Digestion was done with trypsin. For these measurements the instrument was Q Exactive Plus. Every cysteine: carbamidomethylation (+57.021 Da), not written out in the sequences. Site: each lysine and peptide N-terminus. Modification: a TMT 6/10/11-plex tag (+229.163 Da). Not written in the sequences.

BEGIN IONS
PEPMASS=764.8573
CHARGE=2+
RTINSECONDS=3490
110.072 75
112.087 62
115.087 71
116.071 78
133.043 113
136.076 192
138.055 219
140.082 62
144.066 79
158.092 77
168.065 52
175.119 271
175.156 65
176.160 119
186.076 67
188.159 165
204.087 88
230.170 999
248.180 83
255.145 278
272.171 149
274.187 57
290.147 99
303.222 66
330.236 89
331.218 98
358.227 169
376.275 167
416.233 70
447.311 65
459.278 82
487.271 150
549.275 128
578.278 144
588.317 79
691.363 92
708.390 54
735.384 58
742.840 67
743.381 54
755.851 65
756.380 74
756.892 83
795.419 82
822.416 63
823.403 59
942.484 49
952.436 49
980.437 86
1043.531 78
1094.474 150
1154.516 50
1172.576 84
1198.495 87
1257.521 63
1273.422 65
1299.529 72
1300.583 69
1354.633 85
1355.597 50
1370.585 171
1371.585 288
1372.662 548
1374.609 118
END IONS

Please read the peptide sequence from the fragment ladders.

The precursor at m/z 764.8573 with charge 2+ has a neutral mass of 1527.700 Da.

y ladder as read from the C-terminus, with water plus a proton (19.018) as the base:
y1 175.119: +156.101 = R
y2 272.171: +97.052 = P
y4 549.275: +277.104 = a gap consistent with N + Y
y ion 1198.495: +649.220 = a gap, left open
Final y -> MH+: 330.21 = T with the terminal +229.16

Beginning at a proton (1.007), read the b ions from the N-terminus:
b1 331.218: +330.211 = T with the terminal +229.16
b3 578.278: +247.060 = a gap consistent with C(+57.02) + S
b4 691.363: +113.085 = L/I
b6 980.437: +289.074 = a gap consistent with C(+57.02) + E
b7 1094.474: +114.037 = N
Gap between the last b ion and the whole peptide (MH+, less water): 416.22 = a gap, left open

Between the cleavages of b 1094.474 and y 272.171, by the precursor mass: 163.07 = Y

Sequence with mass gaps: T[gap 247.060]L[gap 289.074]NYPR. Each L may be isoleucine.

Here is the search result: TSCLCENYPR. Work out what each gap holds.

SC(cam) weighs 247.063, for the gap of 247.060.
C(cam)E weighs 289.073, for the gap of 289.074.
Calculated mass 1527.701 Da; observed 1527.700 Da.

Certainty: 0.99
Matched peaks: 230.170 = intact tag | 255.145 = y2-NH3 | 175.119 = y1 | 136.076 = Y immonium | 1094.474 = b7 | 272.171 = y2 | 578.278 = b3 | 549.275 = y4 | 133.043 = C(cam) immonium | 331.218 = b1 | 691.363 = b4 | 1198.495 = y9 | 980.437 = b6 | 158.092 = y1-NH3 | 303.222 = a1 | 755.851 = precursor-H2O 2+ | 112.087 = R-NH3 immonium | 952.436 = a6